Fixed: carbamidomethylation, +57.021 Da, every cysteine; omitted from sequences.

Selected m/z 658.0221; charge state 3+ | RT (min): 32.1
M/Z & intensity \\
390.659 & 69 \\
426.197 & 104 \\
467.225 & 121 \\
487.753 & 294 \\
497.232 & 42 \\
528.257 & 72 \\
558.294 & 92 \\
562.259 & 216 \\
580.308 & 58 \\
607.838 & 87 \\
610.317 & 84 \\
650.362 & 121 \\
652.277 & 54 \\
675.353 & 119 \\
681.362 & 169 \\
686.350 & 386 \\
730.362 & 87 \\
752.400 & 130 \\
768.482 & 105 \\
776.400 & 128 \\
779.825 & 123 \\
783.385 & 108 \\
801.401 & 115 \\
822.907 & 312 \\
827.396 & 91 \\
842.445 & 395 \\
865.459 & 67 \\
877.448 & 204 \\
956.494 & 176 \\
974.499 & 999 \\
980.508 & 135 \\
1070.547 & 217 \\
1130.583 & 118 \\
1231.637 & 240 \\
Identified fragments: 562.259 = y4+ | 675.353 = y5+ +I | 776.400 = y6+ +T | 877.448 = y7+ +T | 974.499 = y8+ +P | 487.753 = y8++ | 1130.583 = y10+ +GV | 1231.637 = y11+ +T | 956.494 = y8-H2O+ | 497.232 = b5-H2O+ | 610.317 = b6-H2O+
Proposed peptide: ALNDTIITGVPTTIN[Deamidated]YHK
Confidence in the match: good
Modifications: deamidation on N15
Precursor error: +6.7 ppm
Intensity explained: 45%
Backbone bonds with an ion: 7 of 17
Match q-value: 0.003
Order taken from the database: A1-I7, G9-V10, N15-K18

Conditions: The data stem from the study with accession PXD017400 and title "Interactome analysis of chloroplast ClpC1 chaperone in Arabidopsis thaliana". Sampled organism(s): Arabidopsis thaliana. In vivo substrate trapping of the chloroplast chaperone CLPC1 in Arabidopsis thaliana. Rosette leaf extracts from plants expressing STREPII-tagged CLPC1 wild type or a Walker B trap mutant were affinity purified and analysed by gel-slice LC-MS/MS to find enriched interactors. Sample details: material: rosette leaf, StrepTactin affinity eluate. The protease here was trypsin. The data come from Q Exactive.